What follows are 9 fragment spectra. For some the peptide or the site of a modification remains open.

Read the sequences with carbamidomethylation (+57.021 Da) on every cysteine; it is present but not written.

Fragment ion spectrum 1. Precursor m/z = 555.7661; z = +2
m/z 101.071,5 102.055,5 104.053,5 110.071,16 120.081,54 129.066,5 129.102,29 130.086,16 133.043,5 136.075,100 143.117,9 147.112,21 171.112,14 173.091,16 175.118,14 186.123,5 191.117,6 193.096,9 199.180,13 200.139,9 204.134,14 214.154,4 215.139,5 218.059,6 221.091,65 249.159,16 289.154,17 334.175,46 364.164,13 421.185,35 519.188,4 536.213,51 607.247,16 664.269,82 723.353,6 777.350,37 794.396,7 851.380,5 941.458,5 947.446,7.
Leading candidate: YGLLGAN[Deamidated]GCGK
Posterior probability: 0.99
Theoretical neutral mass: 1109.5175 Da
Precursor mass error: +0.1 ppm
Explained intensity: 74%
Protein: ATP-binding cassette family ATPase (DASC09_045850, A0AAV5QRS6)
Ions assigned:
y1 +K: 147.112
y2 +G: 204.134
y3 +C: 364.164
y4 +G: 421.185
y5 +N[Deamidated]: 536.213
y6 +A: 607.247
y7 +G: 664.269
y8 +L: 777.350
b2 +YG: 221.091
b3 +L: 334.175
y1-H2O: 129.102
y1-NH3: 130.086
y2-H2O: 186.123
y5-NH3: 519.188
a2: 193.096
internal GA-CO: 101.071
internal GA: 129.066
internal GL-CO: 143.117
internal GL: 171.112
internal GC: 218.059
C(cam) immonium: 133.043
Y immonium: 136.075

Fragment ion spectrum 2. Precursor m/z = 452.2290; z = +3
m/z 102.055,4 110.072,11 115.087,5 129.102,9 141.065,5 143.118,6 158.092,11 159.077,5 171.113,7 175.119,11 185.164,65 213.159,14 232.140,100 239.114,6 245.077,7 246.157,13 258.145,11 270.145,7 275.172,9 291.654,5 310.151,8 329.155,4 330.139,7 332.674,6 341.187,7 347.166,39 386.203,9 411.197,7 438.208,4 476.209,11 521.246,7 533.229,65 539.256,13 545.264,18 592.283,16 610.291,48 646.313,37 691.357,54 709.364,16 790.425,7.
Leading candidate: ATHTQAVLGEN[Deamidated]GR
Posterior probability: 0.99
Theoretical neutral mass: 1353.6637 Da
Precursor mass error: +1.1 ppm
Explained intensity: 84%
Protein: Small ribosomal subunit protein uS3 (DASC09_042380, A0AAV5QRY9)
Ions assigned:
y1 +R: 175.119
y2 +G: 232.140
y3 +N[Deamidated]: 347.166
y4 +E: 476.209
y5 +G: 533.229
y6 +L: 646.313
b3 +ATH: 310.151
b4 +T: 411.197
b5 +Q: 539.256
b6 +A: 610.291
b7 +V: 709.364
y1-NH3: 158.092
y3-H2O: 329.155
y3-NH3: 330.139
b5-H2O: 521.246
b6-H2O: 592.283
b7-H2O: 691.357
internal AV-CO: 143.118
internal AV: 171.113
internal VL-CO: 185.164
internal VL: 213.159
internal TH: 239.114
internal EN[Deamidated]: 245.077
internal HTQA: 438.208
E immonium: 102.055
H immonium: 110.072

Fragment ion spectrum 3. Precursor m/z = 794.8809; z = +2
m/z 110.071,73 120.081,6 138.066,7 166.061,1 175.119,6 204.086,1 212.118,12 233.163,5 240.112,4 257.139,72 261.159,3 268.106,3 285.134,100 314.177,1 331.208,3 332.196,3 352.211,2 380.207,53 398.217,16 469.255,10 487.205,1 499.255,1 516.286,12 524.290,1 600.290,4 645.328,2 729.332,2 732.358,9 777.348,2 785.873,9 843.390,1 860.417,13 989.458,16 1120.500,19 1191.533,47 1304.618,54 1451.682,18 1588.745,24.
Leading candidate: unassigned

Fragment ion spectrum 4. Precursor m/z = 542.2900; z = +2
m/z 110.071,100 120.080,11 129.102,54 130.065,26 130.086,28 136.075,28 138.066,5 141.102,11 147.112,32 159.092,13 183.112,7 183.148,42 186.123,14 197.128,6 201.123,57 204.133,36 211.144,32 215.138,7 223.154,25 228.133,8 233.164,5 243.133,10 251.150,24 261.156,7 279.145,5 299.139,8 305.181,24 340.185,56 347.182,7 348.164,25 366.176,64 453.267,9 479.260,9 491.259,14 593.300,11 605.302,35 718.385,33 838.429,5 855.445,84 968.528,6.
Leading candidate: NIHINWTGK picked at isotope +1
Posterior probability: 0.50
Also possible: N[Deamidated]IHINWTGK, probability 0.45
Deamidation and a 13C precursor both add about 1 Da.
Protein: 6-phosphogluconate dehydrogenase, decarboxylating (DASC09_037920, A0AAV5QPG0)
Ions assigned for the leading candidate:
y1 +K: 147.112
y2 +G: 204.133
y3 +T: 305.181
y4 +W: 491.259
y5 +N: 605.302
y6 +I: 718.385
y7 +H: 855.445
y8 +I: 968.528
b2 +NI: 228.133
y1-H2O: 129.102
y1-NH3: 130.086
y2-H2O: 186.123
b3-H2O: 347.182
b3-NH3: 348.164
internal IH-CO: 223.154
internal IH: 251.150
H immonium: 110.071
W immonium: 159.092

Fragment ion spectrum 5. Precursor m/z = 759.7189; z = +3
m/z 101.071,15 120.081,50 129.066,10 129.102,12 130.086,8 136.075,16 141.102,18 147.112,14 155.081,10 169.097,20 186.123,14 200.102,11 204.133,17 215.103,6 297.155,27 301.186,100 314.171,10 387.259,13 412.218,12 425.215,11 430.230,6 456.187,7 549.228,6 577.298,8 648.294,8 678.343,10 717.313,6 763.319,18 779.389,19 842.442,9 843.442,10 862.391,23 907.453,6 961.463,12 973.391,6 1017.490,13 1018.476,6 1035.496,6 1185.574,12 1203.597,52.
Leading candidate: unknown

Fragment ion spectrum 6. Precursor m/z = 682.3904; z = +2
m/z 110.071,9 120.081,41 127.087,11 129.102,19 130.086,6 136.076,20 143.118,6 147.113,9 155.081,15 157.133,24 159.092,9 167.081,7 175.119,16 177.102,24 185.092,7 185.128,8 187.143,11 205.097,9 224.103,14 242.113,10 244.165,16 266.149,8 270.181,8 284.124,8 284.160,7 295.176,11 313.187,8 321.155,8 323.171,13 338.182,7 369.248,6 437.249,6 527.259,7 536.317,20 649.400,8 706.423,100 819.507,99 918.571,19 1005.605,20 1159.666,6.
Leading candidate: not identified

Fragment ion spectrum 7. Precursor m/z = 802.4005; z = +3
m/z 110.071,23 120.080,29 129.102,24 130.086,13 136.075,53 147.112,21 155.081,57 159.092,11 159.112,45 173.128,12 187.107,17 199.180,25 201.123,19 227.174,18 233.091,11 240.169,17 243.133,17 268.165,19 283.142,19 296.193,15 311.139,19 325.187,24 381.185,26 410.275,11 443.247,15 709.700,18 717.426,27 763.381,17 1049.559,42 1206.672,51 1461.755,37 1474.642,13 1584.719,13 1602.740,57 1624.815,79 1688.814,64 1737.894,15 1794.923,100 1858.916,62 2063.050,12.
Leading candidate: YDPGIGIYGM[Oxidation]DFYVVVGRPGGR picked at isotope +1
Posterior probability: 0.55
Also possible: FCQM[Oxidation]FVNPAVGERIGGRPPEK, probability 0.05
The fragments do not clearly separate these candidates.
Ions assigned for the leading candidate:
y11: 1206.672
y14 2+ +GM[Oxidation]D: 763.381
y15 +Y: 1688.814
y17 +GI: 1858.916
y14-CH4SO: 1461.755
y15-CH4SO: 1624.815
y17-CH4SO: 1794.923
internal PGI: 268.165
internal PGIG: 325.187
F immonium: 120.080
Y immonium: 136.075

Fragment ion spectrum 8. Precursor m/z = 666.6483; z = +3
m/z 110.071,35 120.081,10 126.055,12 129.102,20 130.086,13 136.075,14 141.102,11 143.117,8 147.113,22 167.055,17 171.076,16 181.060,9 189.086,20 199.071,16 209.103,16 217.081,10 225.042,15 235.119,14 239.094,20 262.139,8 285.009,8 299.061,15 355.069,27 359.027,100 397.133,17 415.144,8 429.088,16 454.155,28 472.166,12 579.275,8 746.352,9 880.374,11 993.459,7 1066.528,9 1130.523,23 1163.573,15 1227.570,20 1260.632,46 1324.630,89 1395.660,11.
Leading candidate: Q[Deamidated]SDTGLAPPHLWDVM[Oxidation]ADK
Posterior probability: 0.90
Theoretical neutral mass: 1996.9200 Da
Precursor mass error: +1.5 ppm
Explained intensity: 52%
Protein: 26S proteasome regulatory subunit 7 homolog (DASC09_010910, A0AAV5QGN8)
Ions assigned:
y1 +K: 147.113
y2 +D: 262.139
y5 +VM[Oxidation]A: 579.275
y7 +WD: 880.374
y8 +L: 993.459
y9 +H: 1130.523
y10 +P: 1227.570
y11 +P: 1324.630
y12 +A: 1395.660
b2 +Q[Deamidated]S: 217.081
y1-H2O: 129.102
y1-NH3: 130.086
y9-CH4SO: 1066.528
y10-CH4SO: 1163.573
y11-CH4SO: 1260.632
y13-NH3 2+: 746.352
b2-H2O: 199.071
b4-H2O: 415.144
b5-H2O: 472.166
a2: 189.086
H immonium: 110.071

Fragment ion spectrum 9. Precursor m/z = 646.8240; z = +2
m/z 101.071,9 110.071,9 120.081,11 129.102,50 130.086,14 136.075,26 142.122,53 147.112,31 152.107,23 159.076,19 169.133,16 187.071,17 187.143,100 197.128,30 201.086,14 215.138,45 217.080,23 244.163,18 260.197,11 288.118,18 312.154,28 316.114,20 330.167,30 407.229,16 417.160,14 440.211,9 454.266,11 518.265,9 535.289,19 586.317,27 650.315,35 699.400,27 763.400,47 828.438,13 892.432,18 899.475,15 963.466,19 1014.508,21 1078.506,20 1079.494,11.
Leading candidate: no reliable match

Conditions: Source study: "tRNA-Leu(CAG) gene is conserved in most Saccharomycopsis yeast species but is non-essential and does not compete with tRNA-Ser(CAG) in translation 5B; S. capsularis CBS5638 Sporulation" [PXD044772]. This one is from Saccharomycopsis capsularis. The digest was prepared with trypsin. Measurements were performed with Q Exactive as the instrument. Fragment m/z values are singly charged equivalents where a charge could be assigned, and as recorded otherwise.